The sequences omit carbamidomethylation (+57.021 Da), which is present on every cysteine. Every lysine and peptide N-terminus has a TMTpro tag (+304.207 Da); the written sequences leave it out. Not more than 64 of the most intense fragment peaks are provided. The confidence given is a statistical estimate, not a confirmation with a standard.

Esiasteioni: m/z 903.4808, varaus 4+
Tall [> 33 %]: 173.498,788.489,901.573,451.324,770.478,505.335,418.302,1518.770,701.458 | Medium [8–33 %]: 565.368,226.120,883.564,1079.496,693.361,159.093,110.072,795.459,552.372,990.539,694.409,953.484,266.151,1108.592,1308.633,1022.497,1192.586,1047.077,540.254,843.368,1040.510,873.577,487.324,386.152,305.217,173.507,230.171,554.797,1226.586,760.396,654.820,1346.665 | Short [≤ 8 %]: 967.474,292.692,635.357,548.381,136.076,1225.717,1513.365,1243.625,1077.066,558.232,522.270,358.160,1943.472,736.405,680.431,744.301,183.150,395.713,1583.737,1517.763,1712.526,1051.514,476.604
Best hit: ISPVSLPQCATGEVVHIPIGPEDDTENK 90%
PTMs: only the fixed ones
Molecular formula: C145[13C]14H258N36[15N]4O52S
Intensity explained: 56%
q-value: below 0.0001
Organism: Mus musculus
Residues the ladder does not order: P3-V4, P7-T11, G12-H16, P18-I19, G20-D24
Identified fragments: 110.072 -> Imm-H, 226.120 -> internal-PQ, 305.217 -> cleaved tag, 386.152 -> internal-PQC, 418.302 -> b1, 451.324 -> y1, 487.324 -> b2-H2O, 505.335 -> b2, 565.368 -> y2, 654.820 -> y9++, 694.409 -> y3, 701.458 -> b4, 770.478 -> b5-H2O, 788.489 -> b5, 795.459 -> y4, 873.577 -> a6, 883.564 -> b6-H2O, 901.573 -> b6, 990.539 -> b16++, 1047.077 -> b17++, 1077.066 -> y17++, 1308.633 -> y9, 1346.665 -> y22-H2O++, 1518.770 -> y11

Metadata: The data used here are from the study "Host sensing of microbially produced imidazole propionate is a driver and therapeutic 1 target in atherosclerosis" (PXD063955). The biological source of the sample is Mus musculus. The digestion used trypsin. MS instrument: Orbitrap Fusion | fragmentation: HCD.